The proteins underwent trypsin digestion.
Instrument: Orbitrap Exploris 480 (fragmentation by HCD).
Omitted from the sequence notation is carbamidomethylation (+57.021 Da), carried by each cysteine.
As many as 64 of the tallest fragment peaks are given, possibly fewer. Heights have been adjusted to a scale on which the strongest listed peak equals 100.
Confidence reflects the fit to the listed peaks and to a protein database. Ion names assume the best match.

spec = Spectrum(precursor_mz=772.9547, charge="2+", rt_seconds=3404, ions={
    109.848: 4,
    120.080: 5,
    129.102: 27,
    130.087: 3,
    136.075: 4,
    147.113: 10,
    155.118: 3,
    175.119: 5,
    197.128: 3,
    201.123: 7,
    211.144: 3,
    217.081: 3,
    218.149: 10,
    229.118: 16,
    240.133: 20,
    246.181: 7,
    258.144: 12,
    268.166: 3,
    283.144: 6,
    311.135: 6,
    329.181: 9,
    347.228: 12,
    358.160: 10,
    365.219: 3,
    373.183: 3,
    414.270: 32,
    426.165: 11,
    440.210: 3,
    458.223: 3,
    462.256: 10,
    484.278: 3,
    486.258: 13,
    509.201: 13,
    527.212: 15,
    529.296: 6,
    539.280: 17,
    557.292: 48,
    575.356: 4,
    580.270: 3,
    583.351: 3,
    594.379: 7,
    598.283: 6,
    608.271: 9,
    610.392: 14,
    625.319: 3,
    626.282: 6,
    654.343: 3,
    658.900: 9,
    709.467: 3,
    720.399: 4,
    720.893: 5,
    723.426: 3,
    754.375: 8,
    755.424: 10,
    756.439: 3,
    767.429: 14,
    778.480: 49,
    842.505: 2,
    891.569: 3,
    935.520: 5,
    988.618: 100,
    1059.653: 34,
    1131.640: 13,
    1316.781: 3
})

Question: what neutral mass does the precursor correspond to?
M = (m/z − 1.00728) × 2 = 1543.895 Da.

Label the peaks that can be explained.
129.102: y1-H2O
130.087: y1-NH3
147.113: y1
197.128: internal PV
201.123: a2
211.144: internal PI
218.149: y2
229.118: b2
240.133: internal EK-H2O
258.144: internal EK
268.166: internal APV
329.181: internal EKA
358.160: b3
365.219: internal PAPV
414.270: y4
458.223: internal EEKA
486.258: b4
529.296: a5
539.280: b5-H2O
557.292: b5
575.356: internal PIPAPV
594.379: y12²⁺
610.392: y6
654.343: b6
658.900: y13²⁺
723.426: y14²⁺
767.429: b7
778.480: y8
891.569: y9
935.520: b9
988.618: y10
1059.653: y11
1131.640: b11
1316.781: y13

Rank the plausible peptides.
1) VEEKAPIPAPVPVAK	0.99

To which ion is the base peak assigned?
At m/z 988.618 the ion is y10, which denotes the last 10 residues (PIPAPVPVAK), charge 1+.